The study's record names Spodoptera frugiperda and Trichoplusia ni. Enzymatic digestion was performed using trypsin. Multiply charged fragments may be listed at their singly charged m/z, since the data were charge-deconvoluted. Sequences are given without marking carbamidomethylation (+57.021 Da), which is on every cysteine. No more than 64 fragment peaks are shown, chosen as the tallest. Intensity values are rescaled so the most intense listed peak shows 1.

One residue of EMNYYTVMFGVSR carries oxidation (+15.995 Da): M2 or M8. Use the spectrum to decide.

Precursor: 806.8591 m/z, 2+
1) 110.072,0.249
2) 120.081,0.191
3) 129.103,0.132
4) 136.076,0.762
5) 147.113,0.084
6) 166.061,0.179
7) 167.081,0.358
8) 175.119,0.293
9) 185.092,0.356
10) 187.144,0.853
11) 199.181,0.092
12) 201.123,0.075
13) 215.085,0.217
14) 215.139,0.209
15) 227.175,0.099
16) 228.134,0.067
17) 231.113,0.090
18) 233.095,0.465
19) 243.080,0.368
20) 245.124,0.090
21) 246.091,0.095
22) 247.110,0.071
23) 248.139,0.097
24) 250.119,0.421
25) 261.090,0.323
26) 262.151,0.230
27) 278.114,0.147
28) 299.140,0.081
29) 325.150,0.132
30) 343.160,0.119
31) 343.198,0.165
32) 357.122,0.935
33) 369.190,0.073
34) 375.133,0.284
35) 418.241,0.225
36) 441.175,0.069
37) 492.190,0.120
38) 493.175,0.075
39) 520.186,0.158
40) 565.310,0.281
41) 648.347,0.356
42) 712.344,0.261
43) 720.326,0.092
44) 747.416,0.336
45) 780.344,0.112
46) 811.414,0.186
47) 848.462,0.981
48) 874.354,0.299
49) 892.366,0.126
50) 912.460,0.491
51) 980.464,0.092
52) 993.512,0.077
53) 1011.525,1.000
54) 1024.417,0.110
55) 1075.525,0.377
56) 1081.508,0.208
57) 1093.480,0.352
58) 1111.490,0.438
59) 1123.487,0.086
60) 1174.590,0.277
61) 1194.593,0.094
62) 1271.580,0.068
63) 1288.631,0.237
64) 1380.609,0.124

With the modification at M8, the peptide reads EMNYYTVM(ox)FGVSR. The ions b(2) at 261.090, y(8) at 912.460 and y(9) at 1075.525 fit M8 and not M2.

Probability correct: 99%
Annotation: y(1) (175.119), y(2) (262.151), y(4) (418.241), y(5) (565.310), y(6) (712.344), y(7) (811.414), y(8) (912.460), y(9) (1075.525), b(2) (261.090), b(3) (375.133), y(2)-NH3 (245.124), y(6)-CH4SO (648.347), y(7)-CH4SO (747.416), y(8)-CH4SO (848.462), y(9)-CH4SO (1011.525), y(10)-CH4SO (1174.590), y(11)-CH4SO (1288.631), b(2)-H2O (243.080), b(3)-H2O (357.122), b(4)-H2O (520.186), a(2) (233.095), internal NYY (441.175), immonium F (120.081), immonium Y (136.076)